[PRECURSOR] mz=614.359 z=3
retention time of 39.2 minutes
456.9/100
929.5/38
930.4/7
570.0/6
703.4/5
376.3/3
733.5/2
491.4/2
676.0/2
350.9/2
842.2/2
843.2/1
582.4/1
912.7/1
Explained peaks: 376.3 = y1 +K[+229.1629], 491.4 = y2 +D, 703.4 = y4 +PD, 929.5 = y6 +PE, 912.7 = b4, 456.9 = b4++, 570.0 = b6++ +PE, 733.5 = b9++ +PDD, 930.4 = y6 isotope
Top candidate: [+229.1629]-LK[+229.1629]PDPEPDDK[+229.1629], probability 99%
Modifications: a TMT 6/10/11-plex tag on the N-terminus, a TMT 6/10/11-plex tag on K2 and a TMT 6/10/11-plex tag on K10 | Elemental formula: C74[13C]12H140N15[15N]3O25 | Theoretical neutral mass: 1840.0551 Da | Matched intensity: 96% | Cleavages seen: 4 of 9 | Protein: PSME3-interacting protein (PSME3IP1, Q9GZU8) | Position in protein: 171-180 | Species: Homo sapiens

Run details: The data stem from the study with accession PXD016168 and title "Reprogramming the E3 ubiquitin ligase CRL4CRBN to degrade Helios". Material from Homo sapiens was analysed. Experimental condition: run type: fraction series; strain: Jurkat; material: cells; health: T-cell acute lymphoblastic leukemia cell line; time: 4 hours; tmt channels: vehicle (DMSO) x3, ALV1 1 µM, ALV2 1 µM; fraction: 2. Proteolysis: trypsin. Run on Orbitrap Fusion Lumos, fragmented with CID. The fragment scans are low resolution (about ±0.5 m/z).